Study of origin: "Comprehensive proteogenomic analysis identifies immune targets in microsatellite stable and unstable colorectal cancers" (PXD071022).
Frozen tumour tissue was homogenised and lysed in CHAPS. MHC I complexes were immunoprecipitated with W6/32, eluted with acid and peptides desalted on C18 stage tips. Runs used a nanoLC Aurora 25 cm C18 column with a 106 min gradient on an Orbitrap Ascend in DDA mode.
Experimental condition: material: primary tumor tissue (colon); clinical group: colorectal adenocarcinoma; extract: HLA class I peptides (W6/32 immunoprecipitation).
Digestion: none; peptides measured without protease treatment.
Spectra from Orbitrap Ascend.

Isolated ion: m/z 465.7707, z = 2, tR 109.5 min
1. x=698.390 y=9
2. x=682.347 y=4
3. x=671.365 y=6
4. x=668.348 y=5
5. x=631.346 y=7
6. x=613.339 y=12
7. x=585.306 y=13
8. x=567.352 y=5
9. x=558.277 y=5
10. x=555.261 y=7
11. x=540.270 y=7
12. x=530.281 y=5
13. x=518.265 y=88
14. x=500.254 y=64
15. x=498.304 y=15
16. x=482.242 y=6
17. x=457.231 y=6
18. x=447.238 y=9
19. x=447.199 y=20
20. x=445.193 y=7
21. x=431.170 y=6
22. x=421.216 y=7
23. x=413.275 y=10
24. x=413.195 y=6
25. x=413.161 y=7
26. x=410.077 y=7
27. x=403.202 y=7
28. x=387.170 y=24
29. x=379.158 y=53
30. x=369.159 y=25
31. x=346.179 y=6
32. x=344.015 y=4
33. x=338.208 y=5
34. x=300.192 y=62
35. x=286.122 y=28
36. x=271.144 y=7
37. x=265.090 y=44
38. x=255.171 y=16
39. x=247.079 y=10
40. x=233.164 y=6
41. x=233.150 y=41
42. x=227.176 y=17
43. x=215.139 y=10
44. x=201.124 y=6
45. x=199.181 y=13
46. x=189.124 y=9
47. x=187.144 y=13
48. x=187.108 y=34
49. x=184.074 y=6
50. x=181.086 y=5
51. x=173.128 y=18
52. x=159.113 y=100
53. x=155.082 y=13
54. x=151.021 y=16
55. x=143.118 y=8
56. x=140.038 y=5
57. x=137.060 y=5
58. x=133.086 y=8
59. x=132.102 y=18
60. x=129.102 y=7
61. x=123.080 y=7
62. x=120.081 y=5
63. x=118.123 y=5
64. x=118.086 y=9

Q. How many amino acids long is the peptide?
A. Peptide length = 9 residues.

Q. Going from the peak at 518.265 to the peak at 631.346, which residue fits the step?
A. The distance between the peaks is 113.081, which fits the residue mass of leucine or isoleucine (L/I), 113.084.

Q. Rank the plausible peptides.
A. SVIIPGMTL (very high)

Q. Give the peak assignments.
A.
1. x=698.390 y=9 b7
2. x=682.347 y=4 ?
3. x=671.365 y=6 ?
4. x=668.348 y=5 ?
5. x=631.346 y=7 y6
6. x=613.339 y=12 y6-H2O
7. x=585.306 y=13 ?
8. x=567.352 y=5 b6
9. x=558.277 y=5 ?
10. x=555.261 y=7 ?
11. x=540.270 y=7 ?
12. x=530.281 y=5 ?
13. x=518.265 y=88 y5
14. x=500.254 y=64 y5-H2O
15. x=498.304 y=15 ?
16. x=482.242 y=6 ?
17. x=457.231 y=6 ?
18. x=447.238 y=9 ?
19. x=447.199 y=20 ?
20. x=445.193 y=7 ?
21. x=431.170 y=6 ?
22. x=421.216 y=7 y4
23. x=413.275 y=10 b4
24. x=413.195 y=6 ?
25. x=413.161 y=7 ?
26. x=410.077 y=7 ?
27. x=403.202 y=7 y4-H2O
28. x=387.170 y=24 int. PGMT
29. x=379.158 y=53 ?
30. x=369.159 y=25 ?
31. x=346.179 y=6 y3-H2O
32. x=344.015 y=4 ?
33. x=338.208 y=5 ?
34. x=300.192 y=62 b3
35. x=286.122 y=28 int. PGM
36. x=271.144 y=7 ?
37. x=265.090 y=44 ?
38. x=255.171 y=16 ?
39. x=247.079 y=10 ?
40. x=233.164 y=6 ?
41. x=233.150 y=41 y2
42. x=227.176 y=17 int. II
43. x=215.139 y=10 y2-H2O
44. x=201.124 y=6 ?
45. x=199.181 y=13 int. II-CO
46. x=189.124 y=9 ?
47. x=187.144 y=13 ?
48. x=187.108 y=34 b2
49. x=184.074 y=6 ?
50. x=181.086 y=5 ?
51. x=173.128 y=18 ?
52. x=159.113 y=100 a2
53. x=155.082 y=13 int. PG
54. x=151.021 y=16 ?
55. x=143.118 y=8 ?
56. x=140.038 y=5 ?
57. x=137.060 y=5 ?
58. x=133.086 y=8 ?
59. x=132.102 y=18 y1
60. x=129.102 y=7 ?
61. x=123.080 y=7 ?
62. x=120.081 y=5 ?
63. x=118.123 y=5 ?
64. x=118.086 y=9 ?

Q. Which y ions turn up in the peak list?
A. y1, y2, y4, y5 and y6.